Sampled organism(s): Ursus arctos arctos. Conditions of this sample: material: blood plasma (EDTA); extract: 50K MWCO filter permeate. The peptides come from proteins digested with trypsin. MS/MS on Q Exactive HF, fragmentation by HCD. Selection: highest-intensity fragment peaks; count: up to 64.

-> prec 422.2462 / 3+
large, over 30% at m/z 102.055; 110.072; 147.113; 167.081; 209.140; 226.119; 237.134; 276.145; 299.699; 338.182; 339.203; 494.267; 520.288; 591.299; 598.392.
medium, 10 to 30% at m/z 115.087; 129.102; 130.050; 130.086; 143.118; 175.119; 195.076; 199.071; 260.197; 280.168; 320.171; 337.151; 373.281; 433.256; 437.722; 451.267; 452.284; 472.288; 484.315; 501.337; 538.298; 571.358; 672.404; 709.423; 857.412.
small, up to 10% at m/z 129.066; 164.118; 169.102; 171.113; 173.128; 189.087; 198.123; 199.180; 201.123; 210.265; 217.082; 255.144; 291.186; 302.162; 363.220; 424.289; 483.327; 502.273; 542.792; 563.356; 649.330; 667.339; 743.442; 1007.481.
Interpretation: HVTLSEPQIIK
Probability: 99%
Mods: none
Chemical formula: C57H97N15O17
Share of listed intensity explained: 72%
Cleavages seen: 9 of 10
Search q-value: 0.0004
Order taken from the database: H1-V2
Annotated peaks:
y1	147.11
y2	260.20
y3	373.28
y4	501.34
y5	598.39
y5(2+)	299.70
b2	237.13
b3	338.18
b4	451.27
b5	538.30
b6	667.34
y1-H2O	129.10
y1-NH3	130.09
y4-H2O	483.33
y4-NH3	484.32
y5-NH3(2+)	291.19
y6-H2O	709.42
b3-H2O	320.17
b4-H2O	433.26
b5-H2O	520.29
b6-H2O	649.33
b8-H2O(2+)	437.72
b9-H2O(2+)	494.27
a2	209.14
VT-CO internal	173.13
SE-CO internal	189.09
PQ-CO internal	198.12
SE-H2O internal	199.07
VT internal	201.12
SE internal	217.08
PQ internal	226.12
PQI internal	339.20
PQII internal	452.28
imm E	102.06
imm H	110.07